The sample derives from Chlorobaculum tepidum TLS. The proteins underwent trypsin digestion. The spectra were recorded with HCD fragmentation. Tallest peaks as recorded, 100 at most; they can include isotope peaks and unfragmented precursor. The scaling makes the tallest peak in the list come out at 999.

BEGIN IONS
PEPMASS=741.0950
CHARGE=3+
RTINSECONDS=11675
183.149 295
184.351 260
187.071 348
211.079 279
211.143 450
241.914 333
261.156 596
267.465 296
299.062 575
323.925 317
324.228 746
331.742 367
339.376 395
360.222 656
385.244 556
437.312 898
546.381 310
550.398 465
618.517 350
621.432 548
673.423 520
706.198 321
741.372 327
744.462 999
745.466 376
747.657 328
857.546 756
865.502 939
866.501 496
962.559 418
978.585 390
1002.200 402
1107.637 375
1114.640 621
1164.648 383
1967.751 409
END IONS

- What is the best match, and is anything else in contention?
  PLLIIAEDIEGEALATLVVNK, probability 0.99

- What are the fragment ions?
  y2 = 261.156 | y3 = 360.222 | y6 = 673.423 | y7 = 744.462 | y8 = 857.546 | y11 = 1114.640 | b2 = 211.143 | b3 = 324.228 | b4 = 437.312 | b5 = 550.398 | b6 = 621.432 | b8 = 865.502 | b9 = 978.585 | b10 = 1107.637 | b11 = 1164.648 | a2 = 183.149 | EG internal = 187.071 | ATLV internal = 385.244 | y7 isotope = 745.466 | b8 isotope = 866.501

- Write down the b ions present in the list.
  b2, b3, b4, b5, b6, b8, b9, b10 and b11.